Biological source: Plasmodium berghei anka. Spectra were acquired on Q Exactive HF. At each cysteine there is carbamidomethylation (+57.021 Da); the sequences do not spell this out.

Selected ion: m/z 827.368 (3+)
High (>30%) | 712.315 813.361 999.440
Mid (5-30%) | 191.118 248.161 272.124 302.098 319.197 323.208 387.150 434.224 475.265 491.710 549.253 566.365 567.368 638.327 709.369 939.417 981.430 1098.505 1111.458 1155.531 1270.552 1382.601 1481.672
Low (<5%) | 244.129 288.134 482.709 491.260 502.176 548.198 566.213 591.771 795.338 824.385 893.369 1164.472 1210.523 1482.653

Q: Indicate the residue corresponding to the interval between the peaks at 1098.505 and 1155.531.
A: The residue matching the gap of 57.026 is glycine (G), residue mass 57.021.

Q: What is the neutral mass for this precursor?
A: 2479.082 Da = 3 × (m/z − 1.00728).

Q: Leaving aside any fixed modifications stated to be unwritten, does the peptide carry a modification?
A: Yes. To be listed: deamidation on N7 and deamidation on N9.

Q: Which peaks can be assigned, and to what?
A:
  248.16 y2 +TK
  319.20 y3 +A
  434.22 y4 +D
  549.25 y5 +D
  712.32 y6 +Y
  813.36 y7 +T
  999.44 y8 +W
  1098.51 y9 +V
  1155.53 y10 +G
  1270.55 y11 +D
  475.27 b4
  638.33 b5 +Y
  709.37 b6 +A
  824.39 b7 +N[Deamidated]
  939.42 b8 +D
  1111.46 b10 +N[Deamidated]G
  1210.52 b11 +V
  1382.60 b13 +DG
  1481.67 b14 +V
  795.34 y7-H2O
  981.43 y8-H2O
  491.71 y8-NH3++
  191.12 a2
  272.12 int(N[Deamidated]GV)
  288.13 int(WT)
  302.10 int(AN[Deamidated]D)
  387.15 int(DN[Deamidated]GV)
  491.26 int(KQYA)
  1482.65 b14 M+1

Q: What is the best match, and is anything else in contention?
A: AFKQYAN[Deamidated]DN[Deamidated]GVDGVWTYDDATK
Chance of being right: 0.99

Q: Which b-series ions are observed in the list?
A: b4, b5, b6, b7, b8, b10, b11, b13 and b14.

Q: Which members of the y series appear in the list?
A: y2, y3, y4, y5, y6, y7, y8, y9, y10 and y11.

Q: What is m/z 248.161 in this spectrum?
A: The signal at m/z 248.161 corresponds to y2, namely the last 2 residues (TK), charge 1+.